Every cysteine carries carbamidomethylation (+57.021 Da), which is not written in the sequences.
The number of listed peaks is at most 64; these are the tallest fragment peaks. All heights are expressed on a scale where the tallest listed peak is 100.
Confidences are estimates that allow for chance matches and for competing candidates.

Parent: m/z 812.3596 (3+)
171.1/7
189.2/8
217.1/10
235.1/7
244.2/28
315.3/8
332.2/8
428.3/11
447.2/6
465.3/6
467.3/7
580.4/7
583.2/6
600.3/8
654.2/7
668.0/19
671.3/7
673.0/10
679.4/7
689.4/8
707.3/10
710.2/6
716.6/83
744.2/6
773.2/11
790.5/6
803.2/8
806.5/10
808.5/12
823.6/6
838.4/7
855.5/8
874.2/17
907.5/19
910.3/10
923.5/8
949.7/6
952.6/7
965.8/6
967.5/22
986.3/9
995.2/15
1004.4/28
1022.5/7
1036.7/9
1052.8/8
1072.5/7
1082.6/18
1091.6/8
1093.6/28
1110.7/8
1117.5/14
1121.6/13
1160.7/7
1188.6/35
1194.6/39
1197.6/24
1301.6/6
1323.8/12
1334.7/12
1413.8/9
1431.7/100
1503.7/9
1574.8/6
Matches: {"TDDDGNATTIPHDN[Deamidated]GGYFDLAPK": "99%"}
Modifications: deamidation on N14; Monoisotopic mass: 2434.0561 Da; Precursor error: +0.4 ppm; Cleavages seen: 13 of 22; Precursor neutral mass: 2434.057 Da; Order not fixed by the main ion series: T1-D2, G5-A7, T9-I10, G15-D19, P22-K23
Marked peaks: {"a2": 189.2, "b2": 217.1, "y2": 244.2, "y3": 315.3, "b3": 332.2, "y4": 428.3, "b4": 447.2, "y16+++": 583.2, "b6-H2O": 600.3, "y12++": 668.0, "b7-H2O": 671.3, "b7": 689.4, "y13++": 716.6, "b8": 790.5, "precursor-H2O+++": 806.5, "y15++": 823.6, "y16++": 874.2, "y9": 967.5, "y19++": 995.2, "b10 or b19++": 1004.4, "y20++": 1052.8, "y10": 1082.6, "y11": 1197.6, "y12": 1334.7, "y13": 1431.7}

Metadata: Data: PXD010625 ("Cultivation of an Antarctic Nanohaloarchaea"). Sample details: run type: fraction series; organism: Candidatus Nanohaloarchaeum antarcticus with Halorubrum lacusprofundi (enrichment co-culture); material: cells (whole cell protein extract); extract: SDS-PAGE gel slice, in-gel trypsin digest; fraction: gel slice 52-95 kDa. Peptides were produced with trypsin as the protease. Acquisition instrument: Orbitrap Fusion Lumos. The fragment scans are low resolution (about ±0.5 m/z).